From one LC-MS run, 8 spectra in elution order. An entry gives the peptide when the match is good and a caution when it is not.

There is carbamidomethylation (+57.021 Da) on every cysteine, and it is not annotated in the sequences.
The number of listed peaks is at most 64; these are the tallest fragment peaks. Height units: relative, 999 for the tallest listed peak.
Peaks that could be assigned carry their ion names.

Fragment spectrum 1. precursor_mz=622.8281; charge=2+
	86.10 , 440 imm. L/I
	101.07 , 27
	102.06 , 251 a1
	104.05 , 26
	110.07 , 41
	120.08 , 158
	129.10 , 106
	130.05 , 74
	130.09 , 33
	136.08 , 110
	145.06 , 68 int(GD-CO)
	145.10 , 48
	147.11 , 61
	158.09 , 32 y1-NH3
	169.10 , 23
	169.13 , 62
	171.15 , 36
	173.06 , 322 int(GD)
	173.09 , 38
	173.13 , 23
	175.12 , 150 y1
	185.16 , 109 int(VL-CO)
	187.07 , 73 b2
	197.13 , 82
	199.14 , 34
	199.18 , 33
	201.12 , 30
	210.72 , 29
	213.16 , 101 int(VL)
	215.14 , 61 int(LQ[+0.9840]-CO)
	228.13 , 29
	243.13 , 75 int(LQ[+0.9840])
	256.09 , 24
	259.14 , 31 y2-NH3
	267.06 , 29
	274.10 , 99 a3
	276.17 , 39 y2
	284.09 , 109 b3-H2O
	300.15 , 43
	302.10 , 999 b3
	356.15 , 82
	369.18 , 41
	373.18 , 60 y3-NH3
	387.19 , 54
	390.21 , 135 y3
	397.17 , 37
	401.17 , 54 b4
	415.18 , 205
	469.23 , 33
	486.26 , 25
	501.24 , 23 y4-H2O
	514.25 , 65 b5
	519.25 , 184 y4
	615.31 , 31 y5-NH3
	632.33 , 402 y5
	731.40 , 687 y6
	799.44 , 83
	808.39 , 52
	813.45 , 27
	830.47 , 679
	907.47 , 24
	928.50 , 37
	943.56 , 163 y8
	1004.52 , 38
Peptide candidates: {"EGDVLVLQ[+0.9840]NTR": "45%", "EGDVVLLQ[+0.9840]NTR": "30%"}
Precursor neutral mass: 1243.642 Da

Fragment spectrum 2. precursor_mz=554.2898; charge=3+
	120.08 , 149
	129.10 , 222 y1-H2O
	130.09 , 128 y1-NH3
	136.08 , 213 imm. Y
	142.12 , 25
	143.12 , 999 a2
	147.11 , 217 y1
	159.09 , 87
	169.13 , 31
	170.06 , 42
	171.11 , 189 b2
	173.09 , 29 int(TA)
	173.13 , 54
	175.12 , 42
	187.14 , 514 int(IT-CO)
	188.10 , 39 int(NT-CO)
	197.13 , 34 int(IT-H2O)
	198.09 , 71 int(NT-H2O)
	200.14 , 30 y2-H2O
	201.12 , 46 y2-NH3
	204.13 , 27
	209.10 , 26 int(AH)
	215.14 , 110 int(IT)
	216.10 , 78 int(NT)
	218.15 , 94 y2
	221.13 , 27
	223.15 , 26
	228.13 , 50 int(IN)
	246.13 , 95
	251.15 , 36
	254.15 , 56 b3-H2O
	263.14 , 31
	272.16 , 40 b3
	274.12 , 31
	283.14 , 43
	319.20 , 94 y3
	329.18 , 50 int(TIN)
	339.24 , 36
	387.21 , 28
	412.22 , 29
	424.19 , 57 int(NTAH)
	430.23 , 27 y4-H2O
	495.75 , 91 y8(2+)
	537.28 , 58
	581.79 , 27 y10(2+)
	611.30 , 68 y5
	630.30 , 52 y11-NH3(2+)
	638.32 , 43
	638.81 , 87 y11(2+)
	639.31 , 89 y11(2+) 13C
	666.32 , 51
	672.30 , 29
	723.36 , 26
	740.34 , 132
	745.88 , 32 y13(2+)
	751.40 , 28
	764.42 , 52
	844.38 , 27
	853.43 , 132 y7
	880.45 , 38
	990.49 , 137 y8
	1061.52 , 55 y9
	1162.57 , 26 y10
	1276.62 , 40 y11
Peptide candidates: {"GITINTAHVE[+14.0157]YETAK": "40%"}
Precursor neutral mass: 1659.848 Da

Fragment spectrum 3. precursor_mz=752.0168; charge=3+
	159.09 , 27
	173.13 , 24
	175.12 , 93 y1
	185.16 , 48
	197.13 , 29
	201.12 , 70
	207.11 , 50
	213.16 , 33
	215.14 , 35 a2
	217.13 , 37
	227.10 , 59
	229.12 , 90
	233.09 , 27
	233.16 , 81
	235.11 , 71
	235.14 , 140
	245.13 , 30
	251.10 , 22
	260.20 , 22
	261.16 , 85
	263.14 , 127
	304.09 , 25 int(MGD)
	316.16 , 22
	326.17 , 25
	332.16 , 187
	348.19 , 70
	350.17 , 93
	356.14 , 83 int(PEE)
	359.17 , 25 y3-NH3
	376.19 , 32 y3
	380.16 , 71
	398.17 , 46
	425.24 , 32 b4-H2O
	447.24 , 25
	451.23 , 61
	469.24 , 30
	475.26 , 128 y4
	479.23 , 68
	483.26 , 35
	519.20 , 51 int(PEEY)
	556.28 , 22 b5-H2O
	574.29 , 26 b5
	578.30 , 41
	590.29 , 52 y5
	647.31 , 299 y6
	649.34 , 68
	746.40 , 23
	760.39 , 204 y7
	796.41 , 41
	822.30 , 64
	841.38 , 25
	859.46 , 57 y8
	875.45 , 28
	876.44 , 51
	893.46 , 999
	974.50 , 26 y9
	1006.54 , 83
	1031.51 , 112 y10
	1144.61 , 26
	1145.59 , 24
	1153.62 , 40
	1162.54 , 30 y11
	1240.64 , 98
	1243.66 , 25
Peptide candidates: {"VE[+14.0157]VTMPEEYMGDVIGDVNSR": "35%"}
Precursor neutral mass: 2253.029 Da

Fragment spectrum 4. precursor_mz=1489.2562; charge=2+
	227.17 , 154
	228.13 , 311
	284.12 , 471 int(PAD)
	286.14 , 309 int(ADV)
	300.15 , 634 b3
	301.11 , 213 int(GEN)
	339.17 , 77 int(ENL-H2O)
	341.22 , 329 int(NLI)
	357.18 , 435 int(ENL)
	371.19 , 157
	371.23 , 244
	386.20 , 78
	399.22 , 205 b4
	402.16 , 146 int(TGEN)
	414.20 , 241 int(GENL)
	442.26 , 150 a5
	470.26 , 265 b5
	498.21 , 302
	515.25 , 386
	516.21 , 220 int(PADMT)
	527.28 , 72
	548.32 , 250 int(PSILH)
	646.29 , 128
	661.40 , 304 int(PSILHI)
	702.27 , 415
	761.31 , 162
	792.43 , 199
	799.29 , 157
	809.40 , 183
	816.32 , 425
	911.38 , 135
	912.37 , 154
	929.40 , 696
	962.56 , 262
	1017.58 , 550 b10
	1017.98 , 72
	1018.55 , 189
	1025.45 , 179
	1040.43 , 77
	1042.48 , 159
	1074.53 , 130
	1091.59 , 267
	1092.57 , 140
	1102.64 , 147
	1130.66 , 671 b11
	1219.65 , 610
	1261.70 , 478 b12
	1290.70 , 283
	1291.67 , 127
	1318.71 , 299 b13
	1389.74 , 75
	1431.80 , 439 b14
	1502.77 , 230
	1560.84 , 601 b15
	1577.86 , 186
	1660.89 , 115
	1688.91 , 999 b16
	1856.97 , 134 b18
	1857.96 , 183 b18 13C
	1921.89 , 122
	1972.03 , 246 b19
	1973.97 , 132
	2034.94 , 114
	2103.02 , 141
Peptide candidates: {"LADVAPSILHIMGLEQPADMTGENLIID picked at isotope +1": "85%"}
Precursor neutral mass: 2976.498 Da (M+1 peak) | Order taken from the database: L1-D3, P6-H10, P17-A18, M20-D28

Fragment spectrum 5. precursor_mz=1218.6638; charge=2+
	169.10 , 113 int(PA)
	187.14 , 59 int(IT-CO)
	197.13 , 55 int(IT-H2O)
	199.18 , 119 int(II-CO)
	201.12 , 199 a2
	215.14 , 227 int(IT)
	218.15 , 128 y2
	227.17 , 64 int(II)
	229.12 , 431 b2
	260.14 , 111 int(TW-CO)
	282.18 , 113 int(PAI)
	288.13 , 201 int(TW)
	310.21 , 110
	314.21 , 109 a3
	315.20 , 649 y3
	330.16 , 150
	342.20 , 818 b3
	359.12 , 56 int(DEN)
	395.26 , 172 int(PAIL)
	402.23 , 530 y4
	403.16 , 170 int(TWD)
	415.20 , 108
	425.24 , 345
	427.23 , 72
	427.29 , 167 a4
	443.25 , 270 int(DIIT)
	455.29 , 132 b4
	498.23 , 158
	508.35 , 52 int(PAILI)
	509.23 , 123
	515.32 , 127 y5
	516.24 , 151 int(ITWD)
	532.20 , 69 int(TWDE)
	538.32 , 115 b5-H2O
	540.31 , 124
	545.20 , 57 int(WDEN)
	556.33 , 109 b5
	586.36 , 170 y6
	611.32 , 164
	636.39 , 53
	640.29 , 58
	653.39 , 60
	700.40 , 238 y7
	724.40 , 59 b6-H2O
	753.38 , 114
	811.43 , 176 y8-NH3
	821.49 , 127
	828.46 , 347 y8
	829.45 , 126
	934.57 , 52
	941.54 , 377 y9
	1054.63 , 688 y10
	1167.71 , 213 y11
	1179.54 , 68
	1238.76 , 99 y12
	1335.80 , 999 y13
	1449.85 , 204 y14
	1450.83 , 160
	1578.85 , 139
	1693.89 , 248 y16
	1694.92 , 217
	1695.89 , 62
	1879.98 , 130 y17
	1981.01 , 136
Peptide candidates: {"IDIITWDENPAILIQNALSPAK picked at isotope +1": "99%"}
Precursor neutral mass: 2435.313 Da (M+1 peak) | Order taken from the database: I1-D2, D7-E8, A21-K22

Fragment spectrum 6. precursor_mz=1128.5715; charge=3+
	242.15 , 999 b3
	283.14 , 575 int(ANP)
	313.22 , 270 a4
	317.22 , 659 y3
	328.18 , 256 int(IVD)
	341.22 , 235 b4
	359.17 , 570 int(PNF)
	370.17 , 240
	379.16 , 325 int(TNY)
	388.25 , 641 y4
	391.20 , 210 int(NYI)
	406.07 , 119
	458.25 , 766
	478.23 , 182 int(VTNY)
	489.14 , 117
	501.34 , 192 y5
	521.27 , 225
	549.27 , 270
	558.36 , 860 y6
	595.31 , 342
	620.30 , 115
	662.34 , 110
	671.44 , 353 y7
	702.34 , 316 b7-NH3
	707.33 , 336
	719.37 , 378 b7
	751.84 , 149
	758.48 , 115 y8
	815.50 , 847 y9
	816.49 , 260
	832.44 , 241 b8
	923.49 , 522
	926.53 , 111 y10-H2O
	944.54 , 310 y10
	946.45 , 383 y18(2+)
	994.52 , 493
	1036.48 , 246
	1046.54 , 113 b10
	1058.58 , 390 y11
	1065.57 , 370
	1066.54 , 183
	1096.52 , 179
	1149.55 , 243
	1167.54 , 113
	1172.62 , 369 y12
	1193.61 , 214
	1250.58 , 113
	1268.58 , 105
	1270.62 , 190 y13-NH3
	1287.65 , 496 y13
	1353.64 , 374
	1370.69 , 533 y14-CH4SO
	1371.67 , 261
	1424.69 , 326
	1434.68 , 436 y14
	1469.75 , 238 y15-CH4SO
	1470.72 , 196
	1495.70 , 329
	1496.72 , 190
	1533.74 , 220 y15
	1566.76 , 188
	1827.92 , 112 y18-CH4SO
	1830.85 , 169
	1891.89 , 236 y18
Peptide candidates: {"AVAVTNYIVDLFANPNFVM[+15.9949]DNNEGSLGLAGLK picked at isotope +1": "95%"}
Precursor neutral mass: 3382.693 Da (M+1 peak) | Order taken from the database: A1-A3, T5-Y7, V9-D10, L11-N14, P15-F17, G30-K32

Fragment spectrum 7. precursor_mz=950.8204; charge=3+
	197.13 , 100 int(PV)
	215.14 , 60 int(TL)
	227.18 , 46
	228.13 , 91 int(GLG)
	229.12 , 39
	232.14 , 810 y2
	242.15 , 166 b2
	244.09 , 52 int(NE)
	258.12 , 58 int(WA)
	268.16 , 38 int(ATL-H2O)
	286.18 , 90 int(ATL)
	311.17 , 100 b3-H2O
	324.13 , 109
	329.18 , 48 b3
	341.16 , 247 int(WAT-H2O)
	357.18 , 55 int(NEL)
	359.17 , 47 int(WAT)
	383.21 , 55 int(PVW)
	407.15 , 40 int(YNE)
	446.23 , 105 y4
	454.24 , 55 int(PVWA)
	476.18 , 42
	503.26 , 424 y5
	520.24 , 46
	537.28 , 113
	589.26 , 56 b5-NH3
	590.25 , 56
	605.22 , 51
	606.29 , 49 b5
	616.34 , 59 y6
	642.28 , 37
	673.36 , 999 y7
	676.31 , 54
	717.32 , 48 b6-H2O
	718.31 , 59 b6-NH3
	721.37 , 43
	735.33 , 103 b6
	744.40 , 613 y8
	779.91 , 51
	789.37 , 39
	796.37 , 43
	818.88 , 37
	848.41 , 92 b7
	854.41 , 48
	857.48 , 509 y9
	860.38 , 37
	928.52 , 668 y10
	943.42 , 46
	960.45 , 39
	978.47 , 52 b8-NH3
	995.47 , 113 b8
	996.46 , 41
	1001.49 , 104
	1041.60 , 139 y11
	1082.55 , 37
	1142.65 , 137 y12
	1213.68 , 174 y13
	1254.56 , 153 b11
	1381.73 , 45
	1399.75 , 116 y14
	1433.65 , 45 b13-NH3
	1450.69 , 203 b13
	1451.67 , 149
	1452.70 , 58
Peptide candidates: {"IQSYNELFSGDPVWATLAIAGLGVDGR picked at isotope +1": "99%"}
Precursor neutral mass: 2849.439 Da (M+1 peak) | Order taken from the database: I1-Q2, Y4-N5, S9-D11, P12-V13, V24-D25, G26-R27

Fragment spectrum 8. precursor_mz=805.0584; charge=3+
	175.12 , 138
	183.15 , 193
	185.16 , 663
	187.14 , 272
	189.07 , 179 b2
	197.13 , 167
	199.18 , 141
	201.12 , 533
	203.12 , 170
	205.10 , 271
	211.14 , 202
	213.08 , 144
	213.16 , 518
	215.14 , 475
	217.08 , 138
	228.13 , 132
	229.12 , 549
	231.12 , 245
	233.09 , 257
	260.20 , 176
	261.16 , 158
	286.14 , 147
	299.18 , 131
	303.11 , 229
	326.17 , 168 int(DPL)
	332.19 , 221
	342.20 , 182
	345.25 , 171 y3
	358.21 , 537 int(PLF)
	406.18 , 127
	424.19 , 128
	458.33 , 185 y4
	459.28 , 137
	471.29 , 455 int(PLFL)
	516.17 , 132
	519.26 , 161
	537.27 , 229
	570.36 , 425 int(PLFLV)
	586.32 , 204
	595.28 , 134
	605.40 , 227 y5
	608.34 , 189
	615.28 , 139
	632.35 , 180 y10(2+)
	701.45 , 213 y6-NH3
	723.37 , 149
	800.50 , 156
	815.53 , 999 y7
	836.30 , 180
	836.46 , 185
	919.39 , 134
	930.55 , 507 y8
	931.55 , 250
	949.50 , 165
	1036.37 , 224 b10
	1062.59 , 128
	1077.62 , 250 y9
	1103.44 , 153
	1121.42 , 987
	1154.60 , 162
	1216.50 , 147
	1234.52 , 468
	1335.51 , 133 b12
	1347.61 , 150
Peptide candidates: {"GMAQGMDTEDLWFDPLFLVVK picked at isotope +1": "90%"}
Precursor neutral mass: 2412.153 Da (M+1 peak) | Order taken from the database: G1-M2, A3-D10, P15-L16, V19-K21

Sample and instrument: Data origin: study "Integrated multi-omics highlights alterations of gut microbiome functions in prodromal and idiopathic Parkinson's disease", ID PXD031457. Sample details: organism: human gut metagenome; material: feces. Proteins were proteolysed with trypsin. Tandem mass spectra were obtained on Q Exactive HF.